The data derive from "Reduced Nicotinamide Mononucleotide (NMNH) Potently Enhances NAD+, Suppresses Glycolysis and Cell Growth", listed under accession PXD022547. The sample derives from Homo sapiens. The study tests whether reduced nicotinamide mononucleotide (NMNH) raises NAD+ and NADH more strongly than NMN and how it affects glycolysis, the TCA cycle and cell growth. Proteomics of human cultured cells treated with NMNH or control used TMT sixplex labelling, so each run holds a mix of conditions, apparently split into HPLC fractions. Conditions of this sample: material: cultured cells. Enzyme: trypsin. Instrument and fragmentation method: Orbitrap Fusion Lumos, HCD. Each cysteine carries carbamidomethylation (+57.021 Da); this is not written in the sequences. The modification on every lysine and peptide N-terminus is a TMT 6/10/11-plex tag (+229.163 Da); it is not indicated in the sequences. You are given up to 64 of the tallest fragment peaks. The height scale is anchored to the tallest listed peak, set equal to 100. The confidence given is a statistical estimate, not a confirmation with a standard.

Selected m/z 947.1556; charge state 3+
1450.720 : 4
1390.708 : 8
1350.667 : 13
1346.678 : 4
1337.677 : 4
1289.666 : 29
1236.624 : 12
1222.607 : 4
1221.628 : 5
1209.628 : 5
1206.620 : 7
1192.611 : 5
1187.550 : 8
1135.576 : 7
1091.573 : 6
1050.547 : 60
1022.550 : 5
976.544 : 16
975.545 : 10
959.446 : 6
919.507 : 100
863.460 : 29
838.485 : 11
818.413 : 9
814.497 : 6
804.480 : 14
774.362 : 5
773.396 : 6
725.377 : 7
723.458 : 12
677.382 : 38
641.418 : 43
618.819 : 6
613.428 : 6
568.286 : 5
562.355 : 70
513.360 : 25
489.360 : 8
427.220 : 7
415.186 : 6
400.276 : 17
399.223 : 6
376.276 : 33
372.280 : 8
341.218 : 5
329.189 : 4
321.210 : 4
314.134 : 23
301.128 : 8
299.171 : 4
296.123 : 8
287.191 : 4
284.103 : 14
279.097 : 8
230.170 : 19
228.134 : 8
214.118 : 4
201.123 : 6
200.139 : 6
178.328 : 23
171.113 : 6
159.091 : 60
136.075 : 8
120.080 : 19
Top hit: GILQYDMWNVTPTDLWDWK, probability 0.99
Modifications: only the fixed ones
Formula: C128[13C]8H197N27[15N]2O35S
Precursor error: -0.2 ppm
Backbone bonds with an ion: 18 of 18
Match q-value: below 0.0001
From protein: Ribonucleoside-diphosphate reductase large subunit (RRM1, P23921)
Protein positions: 564-582
Species: Homo sapiens
Order not fixed by the main ion series: none
Peak labels:
136.075	imm. Y
159.091	imm. W
201.123	internal VT
214.118	internal NV
230.170	tag ion
279.097	internal YD
287.191	b1
296.123	internal PTD-H2O
301.128	internal WN
314.134	internal PTD
372.280	a2
376.276	y1
399.223	internal VTPT
400.276	b2
427.220	internal PTDL
513.360	b3
562.355	y2
641.418	b4
677.382	y3
804.480	b5
863.460	y4
919.507	b6
976.544	y5
1022.550	a7
1050.547	b7
1091.573	y6
1192.611	y7
1236.624	b8
1289.666	y8
1350.667	b9
1390.708	y9